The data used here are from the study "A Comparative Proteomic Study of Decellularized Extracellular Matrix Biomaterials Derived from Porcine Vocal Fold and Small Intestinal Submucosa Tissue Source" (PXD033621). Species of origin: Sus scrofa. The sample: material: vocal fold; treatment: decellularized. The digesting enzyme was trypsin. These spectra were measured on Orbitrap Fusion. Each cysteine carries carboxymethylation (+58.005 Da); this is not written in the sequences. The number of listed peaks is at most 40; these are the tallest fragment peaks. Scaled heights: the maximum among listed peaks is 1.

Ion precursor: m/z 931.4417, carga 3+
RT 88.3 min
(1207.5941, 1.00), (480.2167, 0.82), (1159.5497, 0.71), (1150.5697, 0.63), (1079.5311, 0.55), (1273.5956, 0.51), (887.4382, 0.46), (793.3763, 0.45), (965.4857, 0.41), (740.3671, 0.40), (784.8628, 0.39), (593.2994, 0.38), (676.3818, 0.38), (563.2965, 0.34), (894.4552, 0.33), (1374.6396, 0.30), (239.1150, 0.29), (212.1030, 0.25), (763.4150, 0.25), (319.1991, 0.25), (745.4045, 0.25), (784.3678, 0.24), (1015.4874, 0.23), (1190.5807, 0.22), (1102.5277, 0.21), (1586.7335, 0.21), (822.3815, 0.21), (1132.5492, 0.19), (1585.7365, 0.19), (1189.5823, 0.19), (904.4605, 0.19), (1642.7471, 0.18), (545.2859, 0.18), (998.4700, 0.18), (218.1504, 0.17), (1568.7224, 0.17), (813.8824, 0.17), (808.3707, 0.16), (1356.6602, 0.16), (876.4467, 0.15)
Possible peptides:
1) HTGPGILSMANAGPNTNGSQFFICTAK | very high, 99%
Chemical formula: C120H186N34O39S2; Share of listed intensity explained: 92%; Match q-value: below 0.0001; Order not shown by the fragments: H1-T2, G3-I6, P14-N15, A26-K27
Fragment annotation:
(1207.5941, 1.00) b13, (480.2167, 0.82) y4, (1159.5497, 0.71) y10, (1150.5697, 0.63) b12, (1079.5311, 0.55) b11, (1273.5956, 0.51) y11, (887.4382, 0.46) y7, (793.3763, 0.45) y14 2+, (965.4857, 0.41) b10, (740.3671, 0.40) y6, (784.8628, 0.39) y14-NH3 2+, (593.2994, 0.38) y5, (676.3818, 0.38) b7, (563.2965, 0.34) b6, (894.4552, 0.33) b9, (1374.6396, 0.30) y12, (239.1150, 0.29) b2, (212.1030, 0.25) internal PN, (763.4150, 0.25) b8, (319.1991, 0.25) y3, (745.4045, 0.25) b8-H2O, (784.3678, 0.24) y14-H2O 2+, (1015.4874, 0.23) y8, (1190.5807, 0.22) b13-H2O isotope, (1102.5277, 0.21) y9, (1586.7335, 0.21) y14 isotope, (822.3815, 0.21) ?, (1132.5492, 0.19) ?, (1585.7365, 0.19) y14, (1189.5823, 0.19) b13-H2O, (904.4605, 0.19) ?, (1642.7471, 0.18) y15, (545.2859, 0.18) b6-H2O, (998.4700, 0.18) y8-NH3, (218.1504, 0.17) y2, (1568.7224, 0.17) y14-NH3, (813.8824, 0.17) ?, (808.3707, 0.16) ?, (1356.6602, 0.16) ?, (876.4467, 0.15) b9-H2O